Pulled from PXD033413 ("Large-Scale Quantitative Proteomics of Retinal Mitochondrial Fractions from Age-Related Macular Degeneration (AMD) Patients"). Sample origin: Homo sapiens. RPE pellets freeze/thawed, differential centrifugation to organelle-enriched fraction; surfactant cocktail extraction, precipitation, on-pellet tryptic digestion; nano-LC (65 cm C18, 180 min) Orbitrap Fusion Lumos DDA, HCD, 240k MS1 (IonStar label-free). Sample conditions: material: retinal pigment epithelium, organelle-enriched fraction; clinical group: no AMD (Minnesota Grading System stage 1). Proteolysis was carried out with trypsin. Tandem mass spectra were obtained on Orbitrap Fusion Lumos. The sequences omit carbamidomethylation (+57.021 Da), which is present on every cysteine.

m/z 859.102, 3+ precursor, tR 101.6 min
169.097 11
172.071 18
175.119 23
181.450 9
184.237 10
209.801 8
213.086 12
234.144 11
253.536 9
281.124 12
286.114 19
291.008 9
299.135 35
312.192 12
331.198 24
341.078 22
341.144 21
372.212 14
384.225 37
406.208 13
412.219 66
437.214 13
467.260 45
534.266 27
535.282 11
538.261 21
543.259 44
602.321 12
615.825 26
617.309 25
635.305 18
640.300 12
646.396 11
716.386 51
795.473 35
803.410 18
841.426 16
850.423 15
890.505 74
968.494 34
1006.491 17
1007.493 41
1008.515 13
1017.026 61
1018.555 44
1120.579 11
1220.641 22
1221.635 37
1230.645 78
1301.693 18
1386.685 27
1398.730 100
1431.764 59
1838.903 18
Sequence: PSNLMPPPNQTPAPDQPFALSTVR (confidence 0.99)
Modifications: none | Calculated mass: 2574.2901 Da | Backbone bonds with an ion: 12 of 23 | Order not fixed by the main ion series: P1-N3, P8-T11, P14-D15, P17-F18, A19-V23
Peak assignments: 169.097 (int PA) | 175.119 (y1) | 213.086 (int PD) | 281.124 (b3-18) | 299.135 (b3) | 341.144 (int PDQ) | 384.225 (a4) | 406.208 (int PPPN) | 412.219 (b4) | 437.214 (int PPNQ) | 534.266 (int PPPNQ) | 538.261 (int PPNQT) | 543.259 (b5) | 615.825 (y11^2+) | 640.300 (b6) | 646.396 (y6) | 890.505 (y8) | 968.494 (y18^2+) | 1008.515 (y19-17^2+) | 1017.026 (y19^2+) | 1018.555 (y9) | 1230.645 (y11) | 1301.693 (y12) | 1398.730 (y13) | 1838.903 (y17)